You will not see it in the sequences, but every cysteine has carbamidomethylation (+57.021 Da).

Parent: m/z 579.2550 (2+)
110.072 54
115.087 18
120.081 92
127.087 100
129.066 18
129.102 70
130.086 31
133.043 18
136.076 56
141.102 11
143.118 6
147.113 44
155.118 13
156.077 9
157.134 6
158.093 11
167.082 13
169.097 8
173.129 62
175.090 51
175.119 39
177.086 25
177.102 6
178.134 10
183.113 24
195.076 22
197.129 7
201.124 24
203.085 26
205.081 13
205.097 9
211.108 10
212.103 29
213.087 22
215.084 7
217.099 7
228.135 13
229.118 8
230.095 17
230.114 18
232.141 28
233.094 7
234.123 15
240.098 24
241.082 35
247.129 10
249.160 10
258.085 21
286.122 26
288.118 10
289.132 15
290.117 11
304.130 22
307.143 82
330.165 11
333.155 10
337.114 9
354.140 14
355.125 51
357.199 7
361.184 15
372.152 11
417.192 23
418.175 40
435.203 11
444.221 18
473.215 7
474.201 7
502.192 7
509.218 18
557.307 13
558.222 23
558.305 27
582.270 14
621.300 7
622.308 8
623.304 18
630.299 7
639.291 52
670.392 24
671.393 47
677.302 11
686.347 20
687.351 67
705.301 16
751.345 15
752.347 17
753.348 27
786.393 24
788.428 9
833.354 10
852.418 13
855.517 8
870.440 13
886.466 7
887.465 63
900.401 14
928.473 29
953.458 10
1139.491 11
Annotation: 147.113 y1, 307.143 y2, 435.203 y3, 582.270 y4, 639.291 y5, 900.401 y7, 372.152 b3, 129.102 y1-H2O, 130.086 y1-NH3, 289.132 y2-H2O, 290.117 y2-NH3, 417.192 y3-H2O, 418.175 y3-NH3, 240.098 b2-H2O, 241.082 b2-NH3, 354.140 b3-H2O, 355.125 b3-NH3, 502.192 b4-NH3, 705.301 b6-H2O, 833.354 b7-H2O, 230.114 a2, 333.155 internal GFQ, 120.081 imm F, 133.043 imm C(cam)
Potential peptides:
* QENFGFQCK: 99%
Modifications: only the fixed ones | Intensity explained: 32% | Cleavages seen: 7 of 8 | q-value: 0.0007 | Neutral mass: 1156.495 Da | Residues the ladder does not order: Q1-E2

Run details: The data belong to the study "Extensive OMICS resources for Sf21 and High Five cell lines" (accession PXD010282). The study's record names Spodoptera frugiperda and Trichoplusia ni. The sample: strain: Sf21; material: cells; extract: tryptic peptides, high pH reversed-phase prefractionated; method: MaxQuant Andromeda peak list, HCD FTMS. The peptides result from digestion with trypsin. Where isotope peaks gave a fragment's charge, it was converted to its singly charged m/z.